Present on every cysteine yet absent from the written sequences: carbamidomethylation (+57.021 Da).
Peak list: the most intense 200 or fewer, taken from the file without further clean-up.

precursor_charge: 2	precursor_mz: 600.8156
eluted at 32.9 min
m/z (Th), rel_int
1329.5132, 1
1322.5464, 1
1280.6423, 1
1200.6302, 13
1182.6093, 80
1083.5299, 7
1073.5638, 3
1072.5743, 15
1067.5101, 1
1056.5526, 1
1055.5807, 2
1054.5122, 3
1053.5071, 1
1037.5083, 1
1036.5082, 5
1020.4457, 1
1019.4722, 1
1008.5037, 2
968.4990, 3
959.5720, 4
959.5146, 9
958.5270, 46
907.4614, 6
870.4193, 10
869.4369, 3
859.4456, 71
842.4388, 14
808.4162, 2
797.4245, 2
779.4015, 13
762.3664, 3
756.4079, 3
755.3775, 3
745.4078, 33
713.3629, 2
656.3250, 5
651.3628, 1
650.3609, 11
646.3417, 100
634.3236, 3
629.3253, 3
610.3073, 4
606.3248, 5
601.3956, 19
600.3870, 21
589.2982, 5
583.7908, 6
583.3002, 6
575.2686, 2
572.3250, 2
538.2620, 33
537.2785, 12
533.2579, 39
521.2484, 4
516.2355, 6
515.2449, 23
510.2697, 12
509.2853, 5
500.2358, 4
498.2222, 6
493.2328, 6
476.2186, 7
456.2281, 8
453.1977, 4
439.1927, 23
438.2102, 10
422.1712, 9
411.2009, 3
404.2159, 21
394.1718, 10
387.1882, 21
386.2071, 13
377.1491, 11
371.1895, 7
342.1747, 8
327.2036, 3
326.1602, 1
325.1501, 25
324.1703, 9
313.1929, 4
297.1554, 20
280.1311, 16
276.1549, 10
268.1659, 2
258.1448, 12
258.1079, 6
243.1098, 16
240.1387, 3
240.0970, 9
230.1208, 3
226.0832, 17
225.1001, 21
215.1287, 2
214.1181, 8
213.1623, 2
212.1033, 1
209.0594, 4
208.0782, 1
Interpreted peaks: 276.1549 y2 +EK, 404.2159 y3 +Q, 533.2579 y4 +E, 646.3417 y5 +L, 745.4078 y6 +V, 859.4456 y7 +N, 958.5270 y8 +V, 1072.5743 y9 +N, 243.1098 b2 +QN, 342.1747 b3 +V, 456.2281 b4 +N, 797.4245 b7 +VLE, 1054.5122 b9 +QE, 258.1448 y2-H2O, 386.2071 y3-H2O, 387.1882 y3-NH3, 515.2449 y4-H2O, 516.2355 y4-NH3, 629.3253 y5-NH3, 842.4388 y7-NH3, 225.1001 b2-H2O, 226.0832 b2-NH3, 324.1703 b3-H2O, 325.1501 b3-NH3, 438.2102 b4-H2O, 439.1927 b4-NH3, 537.2785 b5-H2O, 538.2620 b5-NH3, 650.3609 b6-H2O, 779.4015 b7-H2O, 907.4614 b8-H2O, 1036.5082 b9-H2O, 1200.6302 precursor, 213.1623 int VL, 214.1181 int NV, 240.0970 int EQ-H2O, 258.1079 int EQ, 327.2036 int NVL, 500.2358 int LEQE, 651.3628 b6-H2O M+1, 1037.5083 b9-H2O M+1
Peptide matches:
* QNVNVLEQEK [99%]
Modified residues: none | Formula: C50H85N15O19 | Calculated mass: 1199.6146 Da | Precursor error: +1.7 ppm | Share of listed intensity explained: 66%

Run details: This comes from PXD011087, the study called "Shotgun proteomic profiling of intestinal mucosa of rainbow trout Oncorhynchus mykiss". Source species: Oncorhynchus mykiss. Rainbow trout were bath-exposed to Yersinia ruckeri biotype 1 (CSF007-82) or biotype 2 (A7959-11), or mock-exposed to sterile broth, and the posterior intestinal mucosa was sampled to profile proteome changes. Pools of three fish form three biological replicates per group; these runs are the information-dependent acquisition runs at 3 days post exposure. Recorded for this sample: material: posterior intestinal mucosa; treatment: mock exposure (sterile tryptic soya broth); time: 3 days post exposure; extract: FASP tryptic digest. The digestion used trypsin. Source instrument: TripleTOF 5600.